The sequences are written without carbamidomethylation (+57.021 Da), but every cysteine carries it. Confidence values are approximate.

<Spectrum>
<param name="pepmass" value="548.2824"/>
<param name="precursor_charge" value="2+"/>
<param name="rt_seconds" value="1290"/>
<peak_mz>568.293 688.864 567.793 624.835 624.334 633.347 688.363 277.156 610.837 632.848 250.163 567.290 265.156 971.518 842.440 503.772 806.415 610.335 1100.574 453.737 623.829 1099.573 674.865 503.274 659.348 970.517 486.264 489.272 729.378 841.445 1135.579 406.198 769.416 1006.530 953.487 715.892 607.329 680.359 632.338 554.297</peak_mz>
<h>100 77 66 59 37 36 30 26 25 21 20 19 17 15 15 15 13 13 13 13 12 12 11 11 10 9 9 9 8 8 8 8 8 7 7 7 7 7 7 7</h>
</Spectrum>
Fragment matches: 659.348 (y5) | 806.415 (y6 +F) | 953.487 (y7 +F) | 1006.530 (y8-H2O)
Peptide call: AAFFQQVER
Conf.: 90%
Mods: none | Formula: C50H74N14O14 | Mass error: -0.6 ppm | Cleavages seen: 3 of 8 | Neutral mass: 1094.550 Da | Residues the ladder does not order: Q5-R9

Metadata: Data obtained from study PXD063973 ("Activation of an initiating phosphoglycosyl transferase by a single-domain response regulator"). The sample comes from Myxococcus xanthus DK 1622. Sample details: strain: DK1622 background; material: cells. Digest: trypsin. Fragment spectra were generated by HCD and measured on Orbitrap Exploris 480.